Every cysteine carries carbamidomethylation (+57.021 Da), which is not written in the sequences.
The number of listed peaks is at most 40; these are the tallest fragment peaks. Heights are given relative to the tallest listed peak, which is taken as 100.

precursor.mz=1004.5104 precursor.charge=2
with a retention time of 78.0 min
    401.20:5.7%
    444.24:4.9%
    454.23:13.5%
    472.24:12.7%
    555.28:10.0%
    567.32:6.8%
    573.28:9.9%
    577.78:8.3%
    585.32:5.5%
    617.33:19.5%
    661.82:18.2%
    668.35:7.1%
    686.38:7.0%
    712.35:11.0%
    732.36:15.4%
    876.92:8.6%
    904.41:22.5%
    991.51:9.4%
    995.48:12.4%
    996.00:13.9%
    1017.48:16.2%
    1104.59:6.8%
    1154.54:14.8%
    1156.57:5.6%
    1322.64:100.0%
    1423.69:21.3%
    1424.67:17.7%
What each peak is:
617.33 y6
732.36 y7 +D
904.41 y9 +GD
1017.48 y10 +L
1154.54 y11 +H
577.78 y11²⁺
1322.64 y13 +PA
661.82 y13²⁺
1423.69 y14 +T
712.35 y14²⁺
876.92 y17²⁺ +SEL
472.24 b5
585.32 b6 +L
686.38 b7 +T
991.51 b10 +PAH
1104.59 b11 +L
454.23 b5-H2O
567.32 b6-H2O
668.35 b7-H2O
444.24 a5
996.00 precursor-NH3²⁺
401.20 internal AISE
Putative peptide: AAISELTPAHLGDDAASNVR (prob. 90%)
Modified residues: none; Calculated monoisotopic mass: 2007.0021 Da; Precursor error: +2.0 ppm; Explained intensity: 86%; Backbone bonds with an ion: 9 of 19; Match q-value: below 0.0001; Residues whose order the peaks leave open: A1-I3, S4-E5, P8-A9, G12-D13, A15-R20

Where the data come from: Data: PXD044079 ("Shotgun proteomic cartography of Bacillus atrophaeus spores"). The sample originates from Bacillus atrophaeus ATCC 9372. Conditions of this sample: strain: ATCC 9372; material: spores; extract: SDS-PAGE single band, trypsin digest. Protein cleavage by trypsin. Analysis was carried out on Q Exactive HF.